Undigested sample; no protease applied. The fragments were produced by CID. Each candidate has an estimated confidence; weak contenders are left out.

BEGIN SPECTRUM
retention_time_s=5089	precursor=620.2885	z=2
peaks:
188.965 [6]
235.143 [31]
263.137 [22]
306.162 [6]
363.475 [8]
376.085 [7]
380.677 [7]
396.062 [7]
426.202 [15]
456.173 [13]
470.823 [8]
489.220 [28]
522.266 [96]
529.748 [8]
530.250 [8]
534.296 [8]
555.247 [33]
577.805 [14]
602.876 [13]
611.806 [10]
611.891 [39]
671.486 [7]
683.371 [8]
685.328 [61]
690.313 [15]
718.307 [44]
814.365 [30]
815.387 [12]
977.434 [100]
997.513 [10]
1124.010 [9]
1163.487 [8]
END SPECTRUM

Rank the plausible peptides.
YVYEYPSRY
Assignment confidence: very high, 99%

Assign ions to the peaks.
- 235.143: a2
- 263.137: b2
- 426.202: b3
- 456.173: int YEY
- 489.220: y7^2
- 522.266: y4
- 529.748: b8^2
- 530.250: b8^2 M+1
- 555.247: b4
- 685.328: y5
- 690.313: a5
- 718.307: b5
- 814.365: y6
- 977.434: y7

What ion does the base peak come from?
m/z: 977.434 | Ion: y7 | Description: the last 7 residues (YEYPSRY), charge 1+

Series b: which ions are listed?
b2, b3, b4, b5 and b8.

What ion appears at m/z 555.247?
m/z: 555.247 | Ion: b4 | Description: the first 4 residues (YVYE), charge 1+